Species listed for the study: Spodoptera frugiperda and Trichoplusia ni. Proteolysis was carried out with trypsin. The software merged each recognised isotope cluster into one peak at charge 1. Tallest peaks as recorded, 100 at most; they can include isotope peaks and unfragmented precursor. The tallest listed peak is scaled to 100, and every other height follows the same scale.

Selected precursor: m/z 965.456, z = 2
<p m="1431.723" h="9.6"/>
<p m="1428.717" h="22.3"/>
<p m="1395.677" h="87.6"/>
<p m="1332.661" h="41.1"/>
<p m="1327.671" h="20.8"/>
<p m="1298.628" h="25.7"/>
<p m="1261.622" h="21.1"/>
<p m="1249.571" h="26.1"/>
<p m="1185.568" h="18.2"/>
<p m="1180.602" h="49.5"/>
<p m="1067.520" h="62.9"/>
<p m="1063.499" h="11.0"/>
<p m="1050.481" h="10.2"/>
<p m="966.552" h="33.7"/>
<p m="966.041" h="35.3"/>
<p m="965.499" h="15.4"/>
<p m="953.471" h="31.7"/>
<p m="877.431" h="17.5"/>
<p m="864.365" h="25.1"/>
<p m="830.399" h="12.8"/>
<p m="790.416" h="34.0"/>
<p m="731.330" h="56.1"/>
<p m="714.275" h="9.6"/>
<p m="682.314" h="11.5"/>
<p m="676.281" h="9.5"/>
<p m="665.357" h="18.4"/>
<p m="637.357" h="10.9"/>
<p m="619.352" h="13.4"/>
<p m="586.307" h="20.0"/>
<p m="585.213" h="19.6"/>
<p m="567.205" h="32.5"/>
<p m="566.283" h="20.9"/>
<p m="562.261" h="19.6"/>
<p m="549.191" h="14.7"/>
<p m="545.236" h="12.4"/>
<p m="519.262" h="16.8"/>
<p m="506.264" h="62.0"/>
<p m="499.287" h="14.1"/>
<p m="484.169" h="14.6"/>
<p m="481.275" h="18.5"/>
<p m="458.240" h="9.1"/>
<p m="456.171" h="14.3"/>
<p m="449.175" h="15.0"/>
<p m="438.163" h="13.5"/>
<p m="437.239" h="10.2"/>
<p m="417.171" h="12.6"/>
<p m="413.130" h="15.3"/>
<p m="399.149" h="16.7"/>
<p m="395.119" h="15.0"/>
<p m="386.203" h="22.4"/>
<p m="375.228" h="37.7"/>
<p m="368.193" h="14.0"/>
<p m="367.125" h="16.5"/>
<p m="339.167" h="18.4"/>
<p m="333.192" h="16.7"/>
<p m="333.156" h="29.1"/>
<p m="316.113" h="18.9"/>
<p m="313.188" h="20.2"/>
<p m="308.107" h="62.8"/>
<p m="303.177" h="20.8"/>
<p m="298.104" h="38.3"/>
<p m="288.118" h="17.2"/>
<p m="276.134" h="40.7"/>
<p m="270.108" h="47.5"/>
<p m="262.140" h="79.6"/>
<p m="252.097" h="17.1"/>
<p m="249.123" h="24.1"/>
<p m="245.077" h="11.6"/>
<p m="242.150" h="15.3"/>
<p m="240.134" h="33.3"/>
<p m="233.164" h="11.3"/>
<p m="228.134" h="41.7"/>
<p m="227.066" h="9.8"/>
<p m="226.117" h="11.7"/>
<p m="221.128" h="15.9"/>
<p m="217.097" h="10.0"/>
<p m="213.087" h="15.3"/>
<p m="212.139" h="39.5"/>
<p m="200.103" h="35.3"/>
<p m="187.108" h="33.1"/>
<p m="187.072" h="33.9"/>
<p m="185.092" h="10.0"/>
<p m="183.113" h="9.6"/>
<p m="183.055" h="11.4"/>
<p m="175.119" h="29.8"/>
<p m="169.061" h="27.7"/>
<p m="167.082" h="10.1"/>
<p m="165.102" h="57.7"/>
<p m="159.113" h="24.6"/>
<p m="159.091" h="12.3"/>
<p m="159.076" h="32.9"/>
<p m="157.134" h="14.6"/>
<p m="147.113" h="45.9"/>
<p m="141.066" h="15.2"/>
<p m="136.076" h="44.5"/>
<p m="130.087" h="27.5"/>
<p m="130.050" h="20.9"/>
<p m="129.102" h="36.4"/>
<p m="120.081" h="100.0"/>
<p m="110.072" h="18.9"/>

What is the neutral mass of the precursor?
1928.897 Da. Working: subtract the proton mass 1.00728 from the m/z, then multiply by 2.

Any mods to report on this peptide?
Yes. Modification(s): carbamidomethylation on C2.

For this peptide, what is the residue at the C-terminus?
Lysine, written K.

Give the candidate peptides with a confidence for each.
FC(+57.02)LNPPLEEVPDGEWK - 0.95

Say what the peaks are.
immonium F = 120.081 | y1-H2O = 129.102 | y1-NH3 = 130.087 | y1 = 147.113 | immonium W = 159.091 | b2 = 308.107 | y2 = 333.192 | y4 = 519.262 | y6 = 731.330 | y7 = 830.399 | y11 = 1298.628 | y12 = 1395.677
Probable co-eluting peptide: EGENATFINYGNIMIDK [z=2] - b2 = 187.072 | y2 = 262.140 | b3 = 316.113 | y4 = 506.264 | y5 = 619.352 | y7 = 790.416 | y8 = 953.471 | y9 = 1067.520 | y10 = 1180.602 | y11 = 1327.671 | y12 = 1428.717